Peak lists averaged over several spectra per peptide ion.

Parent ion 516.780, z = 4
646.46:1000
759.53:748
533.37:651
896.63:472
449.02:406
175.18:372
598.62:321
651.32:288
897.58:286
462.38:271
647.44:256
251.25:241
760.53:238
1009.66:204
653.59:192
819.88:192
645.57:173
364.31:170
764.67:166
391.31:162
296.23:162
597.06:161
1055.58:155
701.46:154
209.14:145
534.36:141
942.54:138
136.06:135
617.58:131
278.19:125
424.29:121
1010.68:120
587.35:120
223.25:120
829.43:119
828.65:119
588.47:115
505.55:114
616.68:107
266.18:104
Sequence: LSAHQYNQLLHLLAATDR (very strong, 99%)
Modifications: none; Chemical formula: C91H146N28O27; Theoretical neutral mass: 2063.0912 Da; Order taken from the database: S2-A3, H4-Q5, Y6-Q8, T16-D17
Interpreted peaks:
Y immonium	136.06
y1	175.18
y3	391.31
y8(2+)	449.02
y4	462.38
y9(2+)	505.55
y5	533.37
y5 isotope	534.36
y15(3+)	598.62
y6	646.46
y6 isotope	647.44
y17(3+)	651.32
b11(2+)	653.59
y7	759.53
y7 isotope	760.53
y13(2+)	764.67
y14(2+) or b15-H2O(2+)	828.65
y8	896.63
y8 isotope	897.58
b8	942.54
y9	1009.66
y9 isotope	1010.68
b9	1055.58

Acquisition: Species sampled: Zea mays. How were the ions fragmented? By HCD. Fragments were measured at unit resolution, so match them within 0.5 m/z.